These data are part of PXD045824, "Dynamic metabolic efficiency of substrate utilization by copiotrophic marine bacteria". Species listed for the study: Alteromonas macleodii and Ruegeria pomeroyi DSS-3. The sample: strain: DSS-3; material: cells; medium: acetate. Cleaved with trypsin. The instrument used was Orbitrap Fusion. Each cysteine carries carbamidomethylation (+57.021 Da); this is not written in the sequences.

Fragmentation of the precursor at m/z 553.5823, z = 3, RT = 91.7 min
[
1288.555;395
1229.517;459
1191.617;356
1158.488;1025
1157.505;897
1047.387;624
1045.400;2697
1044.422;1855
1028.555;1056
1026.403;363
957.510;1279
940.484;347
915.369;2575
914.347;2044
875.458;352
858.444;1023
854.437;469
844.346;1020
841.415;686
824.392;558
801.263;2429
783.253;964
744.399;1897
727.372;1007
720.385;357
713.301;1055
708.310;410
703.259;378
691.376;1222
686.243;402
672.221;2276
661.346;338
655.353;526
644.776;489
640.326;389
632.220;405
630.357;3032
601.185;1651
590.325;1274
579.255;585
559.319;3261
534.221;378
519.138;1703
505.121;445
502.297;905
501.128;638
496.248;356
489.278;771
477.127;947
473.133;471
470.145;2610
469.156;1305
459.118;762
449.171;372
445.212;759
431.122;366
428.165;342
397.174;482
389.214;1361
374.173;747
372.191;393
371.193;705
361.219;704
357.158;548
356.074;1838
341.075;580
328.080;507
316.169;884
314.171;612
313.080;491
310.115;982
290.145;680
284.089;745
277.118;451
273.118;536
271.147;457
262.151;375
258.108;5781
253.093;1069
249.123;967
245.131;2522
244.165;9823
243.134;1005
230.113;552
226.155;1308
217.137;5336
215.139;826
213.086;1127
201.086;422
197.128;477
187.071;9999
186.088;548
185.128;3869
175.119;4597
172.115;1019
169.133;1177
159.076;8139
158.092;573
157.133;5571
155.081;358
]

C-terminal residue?
It is lysine (K).

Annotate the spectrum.
159.076 -> a2, 187.071 -> b2, 226.155 -> y2-H2O, 230.113 -> a3, 244.165 -> y2, 258.108 -> b3, 310.115 -> int. GHD, 314.171 -> int. LEA, 316.169 -> int. AIM, 357.158 -> y6^2, 371.193 -> b4, 374.173 -> int. MLE, 445.212 -> int. MLEA, 470.145 -> int. CGHD, 496.248 -> y4, 579.255 -> y10^2, 644.776 -> y11^2, 713.301 -> y6, 844.346 -> y7, 915.369 -> y8, 1026.403 -> y9-H2O, 1044.422 -> y9, 1157.505 -> y10, 1288.555 -> y11

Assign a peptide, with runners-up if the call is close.
DAAIMLEAMCGHDPK
ID confidence: 99%